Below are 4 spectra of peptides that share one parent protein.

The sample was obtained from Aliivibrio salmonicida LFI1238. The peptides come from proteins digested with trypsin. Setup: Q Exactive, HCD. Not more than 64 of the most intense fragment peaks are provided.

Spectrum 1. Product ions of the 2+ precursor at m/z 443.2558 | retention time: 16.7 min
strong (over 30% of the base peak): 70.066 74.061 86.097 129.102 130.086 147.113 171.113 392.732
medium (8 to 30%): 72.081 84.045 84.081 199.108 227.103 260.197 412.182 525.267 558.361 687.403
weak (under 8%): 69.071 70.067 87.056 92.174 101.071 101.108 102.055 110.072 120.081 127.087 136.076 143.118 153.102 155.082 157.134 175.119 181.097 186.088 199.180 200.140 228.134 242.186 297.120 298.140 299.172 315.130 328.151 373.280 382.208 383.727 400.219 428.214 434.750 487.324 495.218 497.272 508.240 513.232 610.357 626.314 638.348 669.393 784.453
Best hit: TPEANIIK (0.99)
Marked peaks:
392.73	y7++
70.07	immonium P
86.10	immonium L/I
147.11	y1+
74.06	a1+
129.10	y1-H2O+
171.11	a2+
130.09	y1-NH3+
199.11	b2+
84.08	immonium K-NH3
84.05	immonium E-H2O
687.40	y6+
558.36	y5+
260.20	y2+
227.10	int PE
525.27	int PEANI
412.18	int PEAN
315.13	int EAN
102.06	immonium E
299.17	int ANI
181.10	b2-H2O+
298.14	int PEA
428.21	int EANI
297.12	int EAN-H2O
186.09	int AN
513.23	b5+
383.73	y7-H2O++
784.45	y7+
228.13	int NI
487.32	y4+
669.39	y6-H2O+
373.28	y3+
626.31	b6+
200.14	int NI-CO
328.15	b3+
638.35	int PEANII
242.19	y2-H2O+
87.06	immonium N
101.11	immonium K
495.22	b5-H2O+

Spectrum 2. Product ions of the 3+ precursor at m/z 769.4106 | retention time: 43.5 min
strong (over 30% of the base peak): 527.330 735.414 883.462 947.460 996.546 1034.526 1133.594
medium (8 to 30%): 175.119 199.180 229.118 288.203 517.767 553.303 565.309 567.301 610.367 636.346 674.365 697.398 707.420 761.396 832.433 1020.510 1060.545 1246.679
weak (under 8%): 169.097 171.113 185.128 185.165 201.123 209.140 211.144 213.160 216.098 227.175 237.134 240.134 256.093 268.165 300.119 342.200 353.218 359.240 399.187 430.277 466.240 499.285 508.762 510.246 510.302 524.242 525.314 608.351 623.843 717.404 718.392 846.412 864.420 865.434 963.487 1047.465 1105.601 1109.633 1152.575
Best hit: GITNLHVPSDVIIDASM[+15.9949]PAALR (0.99)
Marked peaks:
527.33	y5+
735.41	b7+
1133.59	b11+
883.46	y9-CH4SO+
947.46	y9+
996.55	y10-CH4SO+
1034.53	b10+
697.40	y7-CH4SO+
761.40	y7+
1060.55	y10+
1246.68	b12+
832.43	y8+
636.35	b6+
175.12	y1+
567.30	b11++
674.37	y6+
229.12	int ID
610.37	y6-CH4SO+
707.42	a7+
517.77	b10++
288.20	y2+
199.18	int II-CO
608.35	a6+
300.12	int PSD
240.13	int PAA
359.24	y3+
510.30	y5-NH3+
171.11	b2+
201.12	int ID-CO
185.17	int VI-CO
399.19	int VPSD
237.13	int HV
718.39	b7-NH3+
342.20	int IID
466.24	int TNLH
717.40	b7-H2O+
213.16	int VI
227.18	int II
1109.63	y11-CH4SO+
169.10	int PA
1105.60	a11+
623.84	b12++
185.13	int AL
499.29	b5+
216.10	int TN
353.22	int PAAL
430.28	y4+
508.76	b10-H2O++
209.14	int HV-CO

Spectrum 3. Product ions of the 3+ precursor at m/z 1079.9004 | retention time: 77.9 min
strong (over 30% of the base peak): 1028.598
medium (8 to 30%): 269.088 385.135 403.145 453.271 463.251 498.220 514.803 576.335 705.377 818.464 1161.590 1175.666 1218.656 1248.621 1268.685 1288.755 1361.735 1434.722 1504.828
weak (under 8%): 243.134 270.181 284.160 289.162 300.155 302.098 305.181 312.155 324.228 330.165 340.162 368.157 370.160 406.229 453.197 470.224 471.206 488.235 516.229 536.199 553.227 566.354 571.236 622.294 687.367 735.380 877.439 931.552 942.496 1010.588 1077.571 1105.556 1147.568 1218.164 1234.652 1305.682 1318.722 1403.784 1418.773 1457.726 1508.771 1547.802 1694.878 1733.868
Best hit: GEDTISVTGNVLRDYLTDLFPILELGTSAK (0.99)
Marked peaks:
1028.60	y10+
1175.67	y11+
403.15	b4+
818.46	y8+
463.25	y5+
576.34	y6+
385.14	b4-H2O+
1361.74	y25++
705.38	y7+
1218.66	y22++ iso1
498.22	b5-H2O+
453.27	int PILE
514.80	y10++
1504.83	y14+
1268.69	y23++
1288.76	y12+
330.17	int DTI
305.18	y3+
406.23	y4+
302.10	b3+
312.16	int DTI-H2O
1403.78	y13+
931.55	y9+
488.24	a5+
324.23	int PIL
1218.16	y22++
243.13	int LE
516.23	b5+
566.35	int PILEL
687.37	y7-H2O+
1010.59	y10-H2O+
300.16	int ELG
1733.87	b16+
1457.73	b14+
1105.56	b20++

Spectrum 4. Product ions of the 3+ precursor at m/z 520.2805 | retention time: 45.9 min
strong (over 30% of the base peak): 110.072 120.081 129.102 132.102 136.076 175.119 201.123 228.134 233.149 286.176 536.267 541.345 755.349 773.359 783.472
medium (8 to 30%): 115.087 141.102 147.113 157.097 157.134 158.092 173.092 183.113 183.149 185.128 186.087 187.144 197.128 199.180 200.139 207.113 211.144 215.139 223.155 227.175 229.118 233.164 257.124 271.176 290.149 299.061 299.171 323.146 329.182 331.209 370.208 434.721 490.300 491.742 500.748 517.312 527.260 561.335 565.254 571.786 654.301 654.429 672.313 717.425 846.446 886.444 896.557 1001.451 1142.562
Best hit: EMRPSATLNAALATL (0.99)
Marked peaks:
233.15	y2+
132.10	y1+
536.27	b10++
755.35	b7-H2O+
286.18	y3-H2O+
773.36	b7+
215.14	y2-H2O+
500.75	b9++
1142.56	b11+
527.26	b10-H2O++
886.44	b8+
257.12	int NAA
672.31	b6+
434.72	b8-H2O++
329.18	int TLN
654.30	b6-H2O+
299.17	int LNA
571.79	b11++
491.74	b9-H2O++
370.21	int LNAA
Probable co-eluting peptide: DLIGQHIELPIVGR, charge 3, m/z 520.64; its peaks: y1+ 175.12, b2+ 229.12, y3+ 331.21, y5+ 541.35, y6+ 654.43, y7+ 783.47, y8+ 896.56

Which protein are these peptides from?
Isocitrate dehydrogenase [NADP] (icd, B6EIM0).

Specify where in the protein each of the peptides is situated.
TPEANIIK (77-84), GITNLHVPSDVIIDASMPAALR (339-360), GEDTISVTGNVLRDYLTDLFPILELGTSAK (537-566), EMRPSATLNAALATL (728-742).

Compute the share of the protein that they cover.
A total of 75 of 742 residues (10%).